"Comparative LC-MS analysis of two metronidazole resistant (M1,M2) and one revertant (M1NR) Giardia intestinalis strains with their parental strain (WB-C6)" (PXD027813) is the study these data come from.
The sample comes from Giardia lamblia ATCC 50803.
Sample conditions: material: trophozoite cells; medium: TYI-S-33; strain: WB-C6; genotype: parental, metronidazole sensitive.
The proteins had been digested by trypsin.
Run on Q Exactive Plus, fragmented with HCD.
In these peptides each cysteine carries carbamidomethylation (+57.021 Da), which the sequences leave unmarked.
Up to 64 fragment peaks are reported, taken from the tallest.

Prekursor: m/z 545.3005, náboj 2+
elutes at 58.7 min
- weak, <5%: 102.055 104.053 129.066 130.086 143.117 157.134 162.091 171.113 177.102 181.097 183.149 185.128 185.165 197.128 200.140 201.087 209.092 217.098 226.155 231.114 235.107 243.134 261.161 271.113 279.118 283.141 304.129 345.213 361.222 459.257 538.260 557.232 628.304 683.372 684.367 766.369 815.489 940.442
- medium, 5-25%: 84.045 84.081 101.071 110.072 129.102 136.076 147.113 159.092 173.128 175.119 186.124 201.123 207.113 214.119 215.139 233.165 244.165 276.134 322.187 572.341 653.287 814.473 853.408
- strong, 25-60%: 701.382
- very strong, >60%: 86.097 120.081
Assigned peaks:
y1 +K: 147.113
y2 +P: 244.165
y3 +T: 345.213
y4 +N: 459.257
y5 +I: 572.341
y6 +E: 701.382
y7 +I: 814.473
b2 +AG: 129.066
b3 +F: 276.134
y1-H2O: 129.102
y1-NH3: 130.086
y2-H2O: 226.155
y6-H2O: 683.372
a2: 101.071
IE-CO internal: 215.139
FI-CO internal: 233.165
IE internal: 243.134
FI internal: 261.161
E-H2O immonium: 84.045
K-NH3 immonium: 84.081
L/I immonium: 86.097
E immonium: 102.055
F immonium: 120.081
First choice: AGFIEINTPK [99%]
Monoisotopic mass: 1088.5866 Da
Mass error: -0.1 ppm
Explained intensity: 65%
Bond coverage: 8 of 9
Protein match: aspartate--tRNA ligase (GL50803_0010870, A0A644F3V1)
Species: Giardia intestinalis
Observed mass: 1088.586 Da
Stretches of unproven order: A1-G2